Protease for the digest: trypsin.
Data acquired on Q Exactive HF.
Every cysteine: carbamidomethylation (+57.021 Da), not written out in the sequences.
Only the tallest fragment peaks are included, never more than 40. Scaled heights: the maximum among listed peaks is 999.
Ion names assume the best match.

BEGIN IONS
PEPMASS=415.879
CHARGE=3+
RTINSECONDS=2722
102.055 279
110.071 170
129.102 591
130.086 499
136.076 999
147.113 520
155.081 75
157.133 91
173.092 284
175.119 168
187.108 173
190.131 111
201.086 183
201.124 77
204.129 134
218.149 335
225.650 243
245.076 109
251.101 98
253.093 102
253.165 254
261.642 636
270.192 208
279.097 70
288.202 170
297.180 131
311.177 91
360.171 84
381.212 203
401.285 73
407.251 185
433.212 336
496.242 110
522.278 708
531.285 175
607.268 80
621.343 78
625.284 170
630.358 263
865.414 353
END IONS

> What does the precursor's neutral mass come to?
Mass (neutral) 1244.615 Da, computed as (m/z − 1.00728) × 3.

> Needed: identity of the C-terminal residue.
K, lysine.

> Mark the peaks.
y1 +K (147.113), y2 +A (218.149), y3 +Y (381.212), y4 +D (496.242), y5 +E (625.284), b2 +LR (270.192), b3 +H (407.251), b3++ (204.129), b4 +D (522.278), b4++ (261.642), b5 +V (621.343), b5++ (311.177), b7 +ED (865.414), b7++ (433.212), y1-H2O (129.102), y1-NH3 (130.086), y2-NH3 (201.124), y5-H2O (607.268), b2-NH3 (253.165), ED internal (245.076), DY-CO internal (251.101), HD internal (253.093), DY internal (279.097), imm E (102.055), imm H (110.071), imm Y (136.076)

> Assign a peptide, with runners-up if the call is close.
* LRHDVEDYAK (0.99)

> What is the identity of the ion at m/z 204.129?
That's b3++ at m/z 204.129, in other words the first 3 residues (LRH), charge 2+.